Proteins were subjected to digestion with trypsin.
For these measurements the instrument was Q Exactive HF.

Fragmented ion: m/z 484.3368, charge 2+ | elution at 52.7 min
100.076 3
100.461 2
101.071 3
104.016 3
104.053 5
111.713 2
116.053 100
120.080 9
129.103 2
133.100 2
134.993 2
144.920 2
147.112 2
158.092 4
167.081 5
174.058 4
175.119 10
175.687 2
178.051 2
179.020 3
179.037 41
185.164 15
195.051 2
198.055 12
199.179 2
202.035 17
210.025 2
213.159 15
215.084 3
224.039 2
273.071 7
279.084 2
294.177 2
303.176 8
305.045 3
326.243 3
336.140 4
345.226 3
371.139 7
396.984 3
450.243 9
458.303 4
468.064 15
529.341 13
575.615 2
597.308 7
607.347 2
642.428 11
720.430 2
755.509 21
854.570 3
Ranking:
1. LVLLALVAR, probability 99%
Modifications: none
Molecular formula: C46H86N12O10
Matched intensity: 25%
Cleavages seen: 7 of 8
Order not fixed by the main ion series: V7-A8
Fragment matches:
100.076 3 unknown
100.461 2 unknown
101.071 3 unknown
104.016 3 unknown
104.053 5 unknown
111.713 2 unknown
116.053 100 unknown
120.080 9 unknown
129.103 2 unknown
133.100 2 unknown
134.993 2 unknown
144.920 2 unknown
147.112 2 unknown
158.092 4 y1-NH3+
167.081 5 unknown
174.058 4 unknown
175.119 10 y1+
175.687 2 unknown
178.051 2 unknown
179.020 3 unknown
179.037 41 unknown
185.164 15 a2+
195.051 2 unknown
198.055 12 unknown
199.179 2 unknown
202.035 17 unknown
210.025 2 unknown
213.159 15 b2+
215.084 3 unknown
224.039 2 unknown
273.071 7 unknown
279.084 2 unknown
294.177 2 unknown
303.176 8 unknown
305.045 3 unknown
326.243 3 b3+
336.140 4 unknown
345.226 3 y3+
371.139 7 unknown
396.984 3 unknown
450.243 9 unknown
458.303 4 y4+
468.064 15 unknown
529.341 13 y5+
575.615 2 unknown
597.308 7 unknown
607.347 2 unknown
642.428 11 y6+
720.430 2 unknown
755.509 21 y7+
854.570 3 y8+